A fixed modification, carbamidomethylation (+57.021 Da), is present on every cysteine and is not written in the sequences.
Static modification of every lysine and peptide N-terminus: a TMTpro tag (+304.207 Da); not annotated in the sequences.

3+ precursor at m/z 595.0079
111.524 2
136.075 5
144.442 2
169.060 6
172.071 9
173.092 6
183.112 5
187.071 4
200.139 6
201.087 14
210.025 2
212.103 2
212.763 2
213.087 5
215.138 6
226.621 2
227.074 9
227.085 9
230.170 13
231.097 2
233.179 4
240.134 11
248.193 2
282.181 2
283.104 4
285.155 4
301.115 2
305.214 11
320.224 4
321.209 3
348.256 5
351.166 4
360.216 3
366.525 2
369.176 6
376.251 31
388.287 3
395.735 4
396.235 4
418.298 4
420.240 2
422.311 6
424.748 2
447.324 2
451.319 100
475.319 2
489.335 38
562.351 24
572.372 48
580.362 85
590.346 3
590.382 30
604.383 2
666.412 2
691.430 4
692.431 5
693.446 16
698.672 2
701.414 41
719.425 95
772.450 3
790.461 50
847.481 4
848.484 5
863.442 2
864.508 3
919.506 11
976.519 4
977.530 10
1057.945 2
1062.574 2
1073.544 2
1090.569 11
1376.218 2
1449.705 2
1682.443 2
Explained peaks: 169.06 (int(EG-H2O)); 172.07 (int(GN)); 173.09 (int(EA-CO)); 187.07 (int(EG)); 201.09 (int(EA)); 213.09 (int(TE-H2O)); 215.14 (int(LT)); 231.10 (int(TE)); 283.10 (int(EGN-H2O)); 285.16 (int(GNL)); 301.12 (int(EGN)); 305.21 (whole tag); 348.26 (a_1); 376.25 (b_1); 395.74 (y_4-NH3++); 396.24 (y_4-NH3++ 13C); 451.32 (y_1); 489.34 (b_2); 562.35 (y_2-H2O); 572.37 (b_3-H2O); 580.36 (y_2); 590.38 (b_3); 691.43 (a_4); 693.45 (y_3); 701.41 (b_4-H2O); 719.43 (b_4); 772.45 (b_5-H2O); 790.46 (b_5); 847.48 (y_5-NH3); 864.51 (y_5); 919.51 (b_6); 976.52 (b_7); 1062.57 (a_8); 1073.54 (b_8-NH3); 1090.57 (b_8)
Likeliest peptide: ALTEAEGNLEK (confidence 0.99)
Mods: only the fixed ones | Theoretical neutral mass: 1782.0020 Da | Cleavages seen: 10 of 10

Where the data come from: Protein cleavage by trypsin. Which instrument? Orbitrap Exploris 480. Fragments with a clear isotope pattern were recalculated as singly charged ions.